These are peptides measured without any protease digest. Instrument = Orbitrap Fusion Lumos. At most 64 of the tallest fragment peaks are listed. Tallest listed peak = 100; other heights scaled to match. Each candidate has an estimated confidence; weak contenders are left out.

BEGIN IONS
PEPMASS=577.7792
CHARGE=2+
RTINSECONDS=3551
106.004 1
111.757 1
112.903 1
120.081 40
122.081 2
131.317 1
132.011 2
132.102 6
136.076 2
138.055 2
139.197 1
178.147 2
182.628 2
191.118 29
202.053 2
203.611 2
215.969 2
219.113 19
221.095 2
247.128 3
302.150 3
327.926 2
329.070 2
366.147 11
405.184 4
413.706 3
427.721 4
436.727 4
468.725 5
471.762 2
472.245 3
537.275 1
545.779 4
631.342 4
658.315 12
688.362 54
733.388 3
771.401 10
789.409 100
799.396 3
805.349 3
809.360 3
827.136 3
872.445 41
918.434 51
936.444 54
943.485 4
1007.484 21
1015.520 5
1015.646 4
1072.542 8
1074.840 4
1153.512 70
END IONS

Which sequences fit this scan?
FAM(+15.99)TGERVDL - very high

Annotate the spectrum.
120.081 F immonium
132.102 y1
191.118 a2
219.113 b2
247.128 y2
302.150 b3-CH4SO
366.147 b3
405.184 b7++
436.727 y8-CH4SO++
468.725 y8++
545.779 precursor-CH4SO++
631.342 y5
688.362 y6
771.401 y7-H2O
789.409 y7
809.360 b7
872.445 y8-CH4SO
918.434 y8-H2O
936.444 y8
943.485 y9-CH4SO
1007.484 y9

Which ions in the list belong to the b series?
b2, b3 and b7.

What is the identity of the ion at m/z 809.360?
Ion b7 is the peak at m/z 809.360: the first 7 residues (FAMTGER), charge 1+.

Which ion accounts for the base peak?
Identity of m/z 789.409: y7 - the last 7 residues (TGERVDL), charge 1+.

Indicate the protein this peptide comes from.
SWI/SNF-related matrix-associated actin-dependent regulator of chromatin subfamily A member 2 (SMARCA2, P51531), residues 917 to 926.